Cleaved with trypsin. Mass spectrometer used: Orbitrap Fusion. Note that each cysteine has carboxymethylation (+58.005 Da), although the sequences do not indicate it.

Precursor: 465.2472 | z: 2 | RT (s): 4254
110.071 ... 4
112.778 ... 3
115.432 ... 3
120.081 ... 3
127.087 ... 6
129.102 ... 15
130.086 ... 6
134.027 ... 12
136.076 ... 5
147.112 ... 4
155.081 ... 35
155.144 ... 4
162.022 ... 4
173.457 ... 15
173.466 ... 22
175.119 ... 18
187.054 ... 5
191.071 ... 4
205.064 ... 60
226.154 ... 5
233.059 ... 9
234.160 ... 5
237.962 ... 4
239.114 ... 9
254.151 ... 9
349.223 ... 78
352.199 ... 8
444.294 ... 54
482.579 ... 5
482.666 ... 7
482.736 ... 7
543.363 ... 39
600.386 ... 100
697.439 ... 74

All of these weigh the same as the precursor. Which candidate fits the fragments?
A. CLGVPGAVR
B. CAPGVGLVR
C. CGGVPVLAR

The answer is CAPGVGLVR, option B.

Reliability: firm, 99%
Fragment ions:
internal PG-CO: 127.087
a_1: 134.027
internal PG: 155.081
y_1: 175.119
a_2: 205.064
b_2: 233.059
internal PGV: 254.151
y_7²⁺: 349.223
y_4: 444.294
y_5: 543.363
y_6: 600.386
y_7: 697.439